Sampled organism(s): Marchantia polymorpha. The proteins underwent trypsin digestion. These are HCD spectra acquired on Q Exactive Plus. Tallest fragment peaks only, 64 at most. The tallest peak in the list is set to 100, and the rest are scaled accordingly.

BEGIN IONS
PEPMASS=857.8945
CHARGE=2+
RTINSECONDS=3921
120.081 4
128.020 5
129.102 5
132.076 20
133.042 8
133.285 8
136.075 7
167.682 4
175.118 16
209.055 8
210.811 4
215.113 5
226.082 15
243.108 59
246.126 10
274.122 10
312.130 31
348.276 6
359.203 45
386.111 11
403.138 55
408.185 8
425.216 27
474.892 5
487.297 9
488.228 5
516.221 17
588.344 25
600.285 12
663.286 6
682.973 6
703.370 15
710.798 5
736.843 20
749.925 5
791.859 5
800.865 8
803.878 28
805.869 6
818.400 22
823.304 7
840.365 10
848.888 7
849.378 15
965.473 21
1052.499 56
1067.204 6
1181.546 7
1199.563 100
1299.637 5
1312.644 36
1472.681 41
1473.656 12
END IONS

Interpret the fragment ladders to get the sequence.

Precursor m/z 857.8945 at 2+ works out to 1713.774 Da neutral mass.

Start at 19.018 (water plus a proton) and follow the y series from the C-terminus:
y1 175.118: +156.100 = R
y3 359.203: +184.085 = tentatively P + S, order unknown
y4 487.297: +128.094 = K
y5 588.344: +101.047 = T
y6 703.370: +115.026 = D
y7 818.400: +115.030 = D
y8 965.473: +147.073 = F
y9 1052.499: +87.026 = S
y10 1199.563: +147.064 = F
y11 1312.644: +113.081 = L/I
y12 1472.681: +160.037 = C(+57.02)
Taking the last y ion from MH+ leaves 242.10 = tentatively N + Q, order unknown

Series: b; read from: N-terminus; start: a proton (1.007):
b2 243.108: +242.101 = tentatively N + Q, order unknown
b3 403.138: +160.030 = C(+57.02)
b4 516.221: +113.083 = L/I
b5 663.286: +147.065 = F

That gives [gap 242.101]C(cam)LFSFDDTK[gap 184.085]R; these steps do not settle the rest. Each L may be isoleucine.

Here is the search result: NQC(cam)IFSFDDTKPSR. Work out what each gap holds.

242.101 = NQ (calculated 242.102)
184.085 = PS (calculated 184.085)
Peptide mass: 1713.778 Da (calculated).

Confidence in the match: 99%
Identified fragments: 120.081 is F immonium | 133.042 is C(cam) immonium | 175.118 is y1 | 215.113 is a2 | 226.082 is b2-NH3 | 243.108 is b2 | 246.126 is internal-C(cam)I-CO | 274.122 is internal-C(cam)I | 359.203 is y3 | 386.111 is b3-NH3 | 403.138 is b3 | 487.297 is y4 | 488.228 is a4 | 516.221 is b4 | 588.344 is y5 | 600.285 is y10(2+) | 663.286 is b5 | 703.370 is y6 | 736.843 is y12(2+) | 791.859 is y13-H2O(2+) | 800.865 is y13(2+) | 818.400 is y7 | 848.888 is precursor-H2O(2+) | 849.378 is precursor-NH3(2+) | 965.473 is y8 | 1052.499 is y9 | 1181.546 is y10-H2O | 1199.563 is y10 | 1312.644 is y11 | 1472.681 is y12